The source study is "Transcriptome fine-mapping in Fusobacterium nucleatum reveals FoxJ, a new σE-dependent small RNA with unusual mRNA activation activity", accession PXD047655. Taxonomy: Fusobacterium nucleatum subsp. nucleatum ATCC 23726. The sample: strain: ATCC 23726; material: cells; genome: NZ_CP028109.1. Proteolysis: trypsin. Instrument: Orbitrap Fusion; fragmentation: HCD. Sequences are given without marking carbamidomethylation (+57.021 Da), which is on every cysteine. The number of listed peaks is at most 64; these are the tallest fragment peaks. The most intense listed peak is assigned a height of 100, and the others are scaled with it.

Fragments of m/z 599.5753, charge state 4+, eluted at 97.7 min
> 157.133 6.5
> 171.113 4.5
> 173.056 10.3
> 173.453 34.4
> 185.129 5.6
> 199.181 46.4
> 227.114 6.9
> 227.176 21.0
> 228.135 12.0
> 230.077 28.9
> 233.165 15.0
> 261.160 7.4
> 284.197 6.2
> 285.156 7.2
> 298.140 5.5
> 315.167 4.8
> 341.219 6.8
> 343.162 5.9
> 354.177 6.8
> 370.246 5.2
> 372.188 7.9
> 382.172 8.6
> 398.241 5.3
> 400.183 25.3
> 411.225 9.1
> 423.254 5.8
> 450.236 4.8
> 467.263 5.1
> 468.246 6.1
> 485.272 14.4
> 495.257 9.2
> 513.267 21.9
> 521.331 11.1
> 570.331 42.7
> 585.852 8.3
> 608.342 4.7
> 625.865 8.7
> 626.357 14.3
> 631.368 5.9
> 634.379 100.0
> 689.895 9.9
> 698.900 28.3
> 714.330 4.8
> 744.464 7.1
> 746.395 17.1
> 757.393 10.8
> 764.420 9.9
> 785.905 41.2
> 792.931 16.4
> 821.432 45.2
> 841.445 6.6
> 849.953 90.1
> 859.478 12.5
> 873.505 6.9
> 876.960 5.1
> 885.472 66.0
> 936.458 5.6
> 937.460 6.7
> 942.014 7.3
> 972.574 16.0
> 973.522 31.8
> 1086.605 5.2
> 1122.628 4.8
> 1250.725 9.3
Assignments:
521.33 → y8++
585.85 → y9++
634.38 → y10++
423.25 → y10+++
698.90 → y11++
764.42 → y12++
792.93 → y13++
849.95 → y15++
885.47 → y16++
942.01 → y17++
173.06 → b2
230.08 → b3
343.16 → b4
400.18 → b5
513.27 → b6
626.36 → b7
1250.73 → y10-NH3
625.87 → y10-NH3++
689.90 → y11-H2O++
841.45 → y15-NH3++
876.96 → y16-NH3++
382.17 → b5-H2O
495.26 → b6-H2O
608.34 → b7-H2O
315.17 → a4
372.19 → a5
485.27 → a6
157.13 → internal IA-CO
171.11 → internal GL
185.13 → internal IA
228.14 → internal NI
284.20 → internal LGI
285.16 → internal GGLG
Best hit: DGGLGIIAGGGMEPELLRENIRK, very strong, 99%
PTMs: none; Formula: C102H175N31O33S; Calculated mass: 2394.2689 Da; Error: +1.3 ppm; Intensity explained: 56%; Bond coverage: 13 of 22; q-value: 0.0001; Measured neutral mass: 2394.272 Da; Residues the ladder does not order: D1-G2, L16-K23
Probably co-isolated: LLNLDEELLK [z=2] - b2 227.18, b3 341.22, y5 631.37, y6 746.40, y7 859.48, y8 973.52, y9 1086.61